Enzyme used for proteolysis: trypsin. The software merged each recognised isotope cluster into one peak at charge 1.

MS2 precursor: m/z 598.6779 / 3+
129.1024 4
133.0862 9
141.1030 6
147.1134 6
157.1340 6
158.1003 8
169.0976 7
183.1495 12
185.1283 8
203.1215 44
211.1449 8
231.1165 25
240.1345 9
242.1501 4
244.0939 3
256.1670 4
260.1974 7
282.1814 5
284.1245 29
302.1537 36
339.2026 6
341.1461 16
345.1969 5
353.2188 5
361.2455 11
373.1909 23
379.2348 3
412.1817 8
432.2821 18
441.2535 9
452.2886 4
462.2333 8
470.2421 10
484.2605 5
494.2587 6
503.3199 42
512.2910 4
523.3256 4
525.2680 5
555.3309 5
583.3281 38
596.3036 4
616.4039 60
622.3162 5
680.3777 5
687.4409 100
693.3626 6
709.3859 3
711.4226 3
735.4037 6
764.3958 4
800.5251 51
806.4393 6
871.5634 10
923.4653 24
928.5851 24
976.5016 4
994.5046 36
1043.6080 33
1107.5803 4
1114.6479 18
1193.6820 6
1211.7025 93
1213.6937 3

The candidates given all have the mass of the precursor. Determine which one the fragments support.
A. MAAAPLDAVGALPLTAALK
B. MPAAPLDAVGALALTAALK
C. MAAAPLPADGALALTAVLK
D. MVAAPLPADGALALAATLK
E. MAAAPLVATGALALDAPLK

Answer: D
Matching the b and y ions to the spectrum gives 4 for A, 12 for B, 2 for C, 23 for D and 2 for E.

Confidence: 99%
Marked peaks:
- y1-H2O, 129.10
- internal AP-CO, 141.10
- y1, 147.11
- internal AL-CO, 157.13
- internal AP, 169.10
- internal PL-CO, 183.15
- internal AL, 185.13
- a2, 203.12
- internal PL, 211.14
- b2, 231.12
- internal AAP, 240.13
- internal VAA, 242.15
- internal ADG, 244.09
- internal ALA, 256.17
- y2, 260.20
- internal APL, 282.18
- internal PAD, 284.12
- b3, 302.15
- internal VAAP, 339.20
- internal PADG, 341.15
- a4, 345.20
- internal AAPL, 353.22
- y3, 361.25
- b4, 373.19
- internal APLP, 379.23
- internal PADGA, 412.18
- y4, 432.28
- b5, 470.24
- internal PLPAD, 494.26
- y5, 503.32
- internal PADGAL, 525.27
- a6, 555.33
- b6, 583.33
- y6, 616.40
- b7, 680.38
- y7, 687.44
- y15++, 711.42
- y8, 800.53
- y9, 871.56
- b10, 923.47
- y10, 928.59
- b11-H2O, 976.50
- b11, 994.50
- y11, 1043.61
- b12, 1107.58
- y12, 1114.65
- y13-H2O, 1193.68
- y13, 1211.70